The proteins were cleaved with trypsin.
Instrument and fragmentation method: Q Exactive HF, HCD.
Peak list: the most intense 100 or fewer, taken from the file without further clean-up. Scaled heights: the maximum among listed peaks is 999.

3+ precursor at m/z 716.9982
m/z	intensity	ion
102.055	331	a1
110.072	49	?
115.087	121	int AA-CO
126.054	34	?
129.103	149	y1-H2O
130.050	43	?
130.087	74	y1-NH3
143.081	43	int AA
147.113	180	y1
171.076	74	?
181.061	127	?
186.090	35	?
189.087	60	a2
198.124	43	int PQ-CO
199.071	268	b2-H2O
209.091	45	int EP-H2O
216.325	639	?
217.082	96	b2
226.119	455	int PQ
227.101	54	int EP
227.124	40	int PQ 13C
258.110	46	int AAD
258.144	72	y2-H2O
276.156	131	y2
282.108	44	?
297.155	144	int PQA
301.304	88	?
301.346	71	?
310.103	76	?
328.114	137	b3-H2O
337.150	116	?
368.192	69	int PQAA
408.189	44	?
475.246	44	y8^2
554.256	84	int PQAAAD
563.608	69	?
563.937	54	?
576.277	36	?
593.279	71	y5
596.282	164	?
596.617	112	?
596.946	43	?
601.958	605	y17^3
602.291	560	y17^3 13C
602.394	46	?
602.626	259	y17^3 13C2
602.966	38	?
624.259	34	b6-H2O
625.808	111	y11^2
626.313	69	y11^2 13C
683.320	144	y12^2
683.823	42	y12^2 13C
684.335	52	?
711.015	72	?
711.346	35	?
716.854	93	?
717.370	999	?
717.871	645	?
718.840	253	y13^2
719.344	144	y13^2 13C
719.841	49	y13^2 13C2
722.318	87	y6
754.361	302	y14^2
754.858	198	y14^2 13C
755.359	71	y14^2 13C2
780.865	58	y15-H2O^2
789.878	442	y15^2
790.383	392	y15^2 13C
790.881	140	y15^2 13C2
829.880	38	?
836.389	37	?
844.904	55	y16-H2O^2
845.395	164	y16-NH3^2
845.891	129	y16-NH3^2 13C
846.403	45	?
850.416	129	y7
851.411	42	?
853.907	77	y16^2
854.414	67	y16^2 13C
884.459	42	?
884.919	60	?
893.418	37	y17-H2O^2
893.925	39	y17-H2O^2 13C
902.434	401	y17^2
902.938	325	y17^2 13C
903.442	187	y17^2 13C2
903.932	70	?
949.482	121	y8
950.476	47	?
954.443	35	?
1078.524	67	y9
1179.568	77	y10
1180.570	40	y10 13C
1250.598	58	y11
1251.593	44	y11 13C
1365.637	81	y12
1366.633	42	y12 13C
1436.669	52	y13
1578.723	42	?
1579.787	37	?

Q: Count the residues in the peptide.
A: Its length is 20 residues.

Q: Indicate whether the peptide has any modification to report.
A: No modification to report.

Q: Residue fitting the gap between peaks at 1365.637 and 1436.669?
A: Between the peaks lies a gap of 71.032, matching alanine (A), for which the residue mass is 71.037.

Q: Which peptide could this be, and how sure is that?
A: ESEPQAAADATEVKESTEEK (99%)